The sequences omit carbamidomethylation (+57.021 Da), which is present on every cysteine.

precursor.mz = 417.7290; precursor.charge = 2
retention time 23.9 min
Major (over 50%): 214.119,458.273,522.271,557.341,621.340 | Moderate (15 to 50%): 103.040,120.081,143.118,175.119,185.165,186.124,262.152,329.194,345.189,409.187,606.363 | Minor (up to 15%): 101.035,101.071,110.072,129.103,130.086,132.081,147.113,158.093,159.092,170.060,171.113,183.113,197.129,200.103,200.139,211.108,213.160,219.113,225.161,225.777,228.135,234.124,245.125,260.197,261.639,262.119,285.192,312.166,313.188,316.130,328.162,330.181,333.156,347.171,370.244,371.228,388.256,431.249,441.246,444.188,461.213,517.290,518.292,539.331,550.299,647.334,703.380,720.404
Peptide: (+43.01)-GLVLM(+15.99)SR (prob. 85%)
Modified residues: carbamylation on the N-terminus and oxidation on M5; Chemical formula: C34H63N11O11S; Error: +0.6 ppm; Share of listed intensity explained: 58%; Protein match: Calnexin (Canx, P35564); Taxon: Mus musculus; Measured neutral mass: 833.443 Da
Ions assigned: [(101.035, "b1"), (158.093, "y1-17"), (175.119, "y1"), (186.124, "a2"), (214.119, "b2"), (245.125, "y2-17"), (261.639, "y4(2+)"), (262.152, "y2"), (285.192, "a3"), (313.188, "b3"), (345.189, "y3-64"), (409.187, "y3"), (458.273, "y4-64"), (522.271, "y4"), (557.341, "y5-64"), (621.340, "y5")]

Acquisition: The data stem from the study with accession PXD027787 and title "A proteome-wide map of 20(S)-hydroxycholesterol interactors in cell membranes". Sample from Mus musculus. The enzyme used for digestion was trypsin. The data were collected using HCD fragmentation.